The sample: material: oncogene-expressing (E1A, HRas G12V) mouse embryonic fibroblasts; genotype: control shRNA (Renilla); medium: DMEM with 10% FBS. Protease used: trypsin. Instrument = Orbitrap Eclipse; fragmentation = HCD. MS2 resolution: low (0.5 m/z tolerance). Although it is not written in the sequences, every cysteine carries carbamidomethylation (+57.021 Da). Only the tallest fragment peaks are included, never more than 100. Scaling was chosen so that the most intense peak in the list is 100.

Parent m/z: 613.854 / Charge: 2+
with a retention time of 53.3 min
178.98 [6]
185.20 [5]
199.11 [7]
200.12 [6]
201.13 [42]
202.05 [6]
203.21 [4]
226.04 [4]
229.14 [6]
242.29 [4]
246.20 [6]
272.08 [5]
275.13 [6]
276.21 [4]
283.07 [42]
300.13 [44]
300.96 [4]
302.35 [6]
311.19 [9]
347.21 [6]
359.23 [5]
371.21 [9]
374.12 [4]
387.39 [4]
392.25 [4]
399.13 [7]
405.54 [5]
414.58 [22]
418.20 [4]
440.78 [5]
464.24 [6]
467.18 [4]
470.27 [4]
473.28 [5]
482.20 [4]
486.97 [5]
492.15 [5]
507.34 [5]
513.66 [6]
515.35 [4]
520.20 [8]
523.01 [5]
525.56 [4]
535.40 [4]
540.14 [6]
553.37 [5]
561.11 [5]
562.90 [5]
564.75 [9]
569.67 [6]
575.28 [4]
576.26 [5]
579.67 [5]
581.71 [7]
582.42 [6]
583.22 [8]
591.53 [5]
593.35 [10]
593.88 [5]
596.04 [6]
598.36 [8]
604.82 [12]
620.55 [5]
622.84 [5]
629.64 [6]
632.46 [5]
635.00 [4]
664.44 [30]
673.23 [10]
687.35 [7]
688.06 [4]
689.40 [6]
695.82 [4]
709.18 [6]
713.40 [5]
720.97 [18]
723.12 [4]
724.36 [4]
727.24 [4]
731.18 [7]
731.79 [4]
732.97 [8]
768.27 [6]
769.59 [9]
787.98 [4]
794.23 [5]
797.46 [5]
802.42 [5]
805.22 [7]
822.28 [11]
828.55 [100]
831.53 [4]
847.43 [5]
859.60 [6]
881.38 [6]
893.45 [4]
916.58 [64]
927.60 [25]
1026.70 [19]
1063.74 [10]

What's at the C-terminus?
Lysine, i.e. K.

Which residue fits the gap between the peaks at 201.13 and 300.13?
The peaks are 99.00 apart, matching valine (V) with residue mass 99.07.

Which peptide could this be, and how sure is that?
AEVVPVTLAAEK (confident)

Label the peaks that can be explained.
b2 at 201.13, y2 at 276.21, b3 at 300.13, y3 at 347.21, a4 at 371.21, y4 at 418.20, prec-H2O^2 at 604.82, y6 at 632.46, y8 at 828.55, y9 at 927.60, y10 at 1026.70

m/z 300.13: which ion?
The ion b3 gives the peak at m/z 300.13; it corresponds to the first 3 residues (AEV), charge 1+.

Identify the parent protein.
Claspin (Clspn, Q80YR7), residues 577 to 588.